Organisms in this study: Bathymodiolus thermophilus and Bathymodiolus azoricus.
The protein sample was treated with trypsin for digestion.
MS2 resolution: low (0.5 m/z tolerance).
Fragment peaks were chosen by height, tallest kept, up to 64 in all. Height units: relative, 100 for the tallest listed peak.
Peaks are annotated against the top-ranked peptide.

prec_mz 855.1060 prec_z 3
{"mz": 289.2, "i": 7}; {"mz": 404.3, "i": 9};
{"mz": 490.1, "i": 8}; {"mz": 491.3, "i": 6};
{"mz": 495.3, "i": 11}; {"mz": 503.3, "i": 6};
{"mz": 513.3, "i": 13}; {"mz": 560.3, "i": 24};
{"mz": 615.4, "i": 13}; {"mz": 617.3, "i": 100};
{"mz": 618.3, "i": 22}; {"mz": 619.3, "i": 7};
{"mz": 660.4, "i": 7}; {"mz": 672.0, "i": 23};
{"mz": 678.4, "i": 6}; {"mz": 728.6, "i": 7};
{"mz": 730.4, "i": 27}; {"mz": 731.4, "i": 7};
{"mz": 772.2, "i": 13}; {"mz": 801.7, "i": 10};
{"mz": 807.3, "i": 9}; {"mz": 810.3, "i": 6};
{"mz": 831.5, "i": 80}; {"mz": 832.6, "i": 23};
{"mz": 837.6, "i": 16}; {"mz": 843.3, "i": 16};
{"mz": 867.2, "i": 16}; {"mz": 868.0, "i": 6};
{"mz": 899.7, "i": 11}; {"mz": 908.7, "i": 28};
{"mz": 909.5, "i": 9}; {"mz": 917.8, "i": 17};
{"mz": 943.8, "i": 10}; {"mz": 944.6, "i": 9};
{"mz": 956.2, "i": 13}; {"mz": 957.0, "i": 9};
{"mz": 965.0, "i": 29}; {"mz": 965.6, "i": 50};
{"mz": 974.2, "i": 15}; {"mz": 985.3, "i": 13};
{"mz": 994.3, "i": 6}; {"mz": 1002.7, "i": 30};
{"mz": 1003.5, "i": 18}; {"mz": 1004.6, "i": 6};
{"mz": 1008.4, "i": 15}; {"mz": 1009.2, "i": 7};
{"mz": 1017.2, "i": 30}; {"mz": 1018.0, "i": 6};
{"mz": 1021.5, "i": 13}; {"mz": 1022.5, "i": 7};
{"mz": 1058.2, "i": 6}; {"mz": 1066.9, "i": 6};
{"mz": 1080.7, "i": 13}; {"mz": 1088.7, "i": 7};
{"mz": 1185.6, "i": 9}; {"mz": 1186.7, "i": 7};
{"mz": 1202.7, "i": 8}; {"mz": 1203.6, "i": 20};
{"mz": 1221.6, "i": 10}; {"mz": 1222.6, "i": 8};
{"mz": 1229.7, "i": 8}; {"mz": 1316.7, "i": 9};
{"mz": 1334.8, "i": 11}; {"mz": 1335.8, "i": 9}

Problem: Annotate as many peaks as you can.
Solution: y2+ 289.2, y3+ 404.3, y4+ 503.3, y5+ 560.3, y6+ 617.3, y7+ 730.4, y8+ 831.5, y9+ 944.6, y12+ 1229.7, y12++ 615.4, y13++ 672.0, y14++ 728.6, y15++ 772.2, y18++ 943.8, y19++ 1017.2, y20++ 1066.9, b7+ 678.4, b8+ 807.3, b10+ 1021.5, b12+ 1221.6, b13+ 1334.8, b17++ 867.2, b18++ 917.8, b19++ 974.2, b20++ 1002.7, b22++ 1080.7, b6-H2O+ 513.3, b7-H2O+ 660.4, b10-H2O+ 1003.5, b12-H2O+ 1203.6, b13-H2O+ 1316.7, b19-H2O++ 965.0, y6+ M+1 618.3, y7+ M+1 731.4, y8+ M+1 832.6, b10-H2O+ M+1 1004.6, b10+ M+1 1022.5, b12+ M+1 1222.6, b13+ M+1 1335.8

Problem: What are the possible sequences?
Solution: ESGGTVFETLSILGNNITIGGVDNR, 0.99